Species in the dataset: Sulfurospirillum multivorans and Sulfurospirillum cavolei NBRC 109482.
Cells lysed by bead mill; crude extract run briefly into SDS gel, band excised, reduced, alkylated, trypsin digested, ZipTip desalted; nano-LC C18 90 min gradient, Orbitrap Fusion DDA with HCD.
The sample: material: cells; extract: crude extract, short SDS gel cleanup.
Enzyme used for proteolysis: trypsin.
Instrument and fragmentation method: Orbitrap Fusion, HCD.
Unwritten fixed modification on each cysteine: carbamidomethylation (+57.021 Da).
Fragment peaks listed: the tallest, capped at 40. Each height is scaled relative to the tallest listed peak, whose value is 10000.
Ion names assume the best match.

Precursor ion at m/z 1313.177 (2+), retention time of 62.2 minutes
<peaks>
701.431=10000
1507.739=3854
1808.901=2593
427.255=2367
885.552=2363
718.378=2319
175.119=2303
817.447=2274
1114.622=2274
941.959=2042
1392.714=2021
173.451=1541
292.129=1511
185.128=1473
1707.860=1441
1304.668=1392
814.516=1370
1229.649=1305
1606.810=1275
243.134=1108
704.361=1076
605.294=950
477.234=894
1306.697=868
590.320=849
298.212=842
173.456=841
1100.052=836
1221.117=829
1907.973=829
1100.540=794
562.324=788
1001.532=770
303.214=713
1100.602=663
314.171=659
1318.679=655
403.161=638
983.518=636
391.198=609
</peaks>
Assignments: y1+ 175.119, b2+ 185.128, LE internal 243.134, YQ internal 292.129, b3+ 298.212, y2+ 303.214, ALE internal 314.171, YQV internal 391.198, b4+ 427.255, ALEY internal 477.234, a5+ 562.324, b5+ 590.320, y6+ 701.431, b6+ 718.378, y7+ 814.516, b7+ 817.447, y8+ 885.552, b9-H2O+ 1001.532, y19++ 1100.052, b10-H2O+ 1100.602, y10+ 1114.622, y21++ 1221.117, y11+ 1229.649, p-NH3++ 1304.668, y12+ 1392.714, y13+ 1507.739, y14+ 1606.810, y15+ 1707.860, y16+ 1808.901, y17+ 1907.973
Peptide call: LALEYQVTTVDYDNDALPSTLKR [firm]
Modified residues: none | Calculated monoisotopic mass: 2624.3334 Da | Cleavages seen: 17 of 22 | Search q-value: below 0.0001 | Source protein: Outer membrane protein (SMUL_1271, A0AA86AMV4) | Residues: 141-163 | Observed mass: 2624.339 Da | Order taken from the database: L1-A2, N14-D15, P18-L21